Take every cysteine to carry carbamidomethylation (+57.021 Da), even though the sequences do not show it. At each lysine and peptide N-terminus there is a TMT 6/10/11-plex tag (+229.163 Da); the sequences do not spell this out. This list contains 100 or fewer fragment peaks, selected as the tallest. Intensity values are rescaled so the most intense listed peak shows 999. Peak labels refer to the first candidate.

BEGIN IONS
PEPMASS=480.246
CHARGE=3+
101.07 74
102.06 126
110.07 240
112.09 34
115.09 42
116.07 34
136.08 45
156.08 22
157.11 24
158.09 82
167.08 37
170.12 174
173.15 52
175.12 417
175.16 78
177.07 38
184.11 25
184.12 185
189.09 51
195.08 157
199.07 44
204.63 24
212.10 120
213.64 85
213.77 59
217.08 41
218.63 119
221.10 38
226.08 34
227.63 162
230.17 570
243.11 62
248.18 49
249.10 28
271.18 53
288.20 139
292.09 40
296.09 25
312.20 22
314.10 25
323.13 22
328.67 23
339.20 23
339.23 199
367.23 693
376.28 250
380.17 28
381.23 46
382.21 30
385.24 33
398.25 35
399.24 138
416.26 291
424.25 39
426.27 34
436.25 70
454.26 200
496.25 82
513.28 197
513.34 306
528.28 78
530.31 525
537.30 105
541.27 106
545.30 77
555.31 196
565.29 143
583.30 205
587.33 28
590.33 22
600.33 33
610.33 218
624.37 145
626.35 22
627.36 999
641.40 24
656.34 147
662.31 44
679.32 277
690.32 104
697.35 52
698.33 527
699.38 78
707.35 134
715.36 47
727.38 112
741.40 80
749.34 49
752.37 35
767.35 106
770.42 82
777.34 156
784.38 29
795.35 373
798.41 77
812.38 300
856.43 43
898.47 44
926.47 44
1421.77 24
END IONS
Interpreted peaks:
y1 +R	175.12
y2 +I	288.20
y3 +Q	416.26
y4 +N	530.31
y5 +P	627.36
y6 +N	741.40
y7 +D	856.43
b1 +H	367.23
b1²⁺	184.12
b2 +S	454.26
b2²⁺	227.63
b3 +E	583.30
b4 +D	698.33
b5 +N	812.38
y1-H2O	157.11
y1-NH3	158.09
y2-NH3	271.18
y3-H2O	398.25
y3-NH3	399.24
y4-NH3	513.28
y5-NH3	610.33
b2-H2O	436.25
b2-H2O²⁺	218.63
b3-H2O	565.29
b5-NH3	795.35
a1	339.23
a2	426.27
a3	555.31
a5	784.38
internal NP-CO	184.11
internal SE-CO	189.09
internal SE-H2O	199.07
internal NP	212.10
internal SE	217.08
internal NQ	243.11
immonium Q	101.07
immonium E	102.06
immonium H	110.07
immonium R-NH3	112.09
whole tag	230.17
First choice: HSEDNPNQIR 99%
PTMs: only the fixed ones; Elemental formula: C56[13C]4H96N19[15N]O21; Matched intensity: 66%; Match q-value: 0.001; Source protein: Dystrophin (DMD, P11532); Species: Homo sapiens; Observed mass: 1437.716 Da; Order not shown by the fragments: none

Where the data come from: Sample from Homo sapiens. Sample details: material: esophageal biopsy; multiplexed: Barrett's esophagus, paired adjacent normal and non-Barrett's control biopsies. Proteins were digested with trypsin. Instrument | Q Exactive HF-X. Processing: isotope clusters collapsed and converted to charge 1; other peaks left as measured.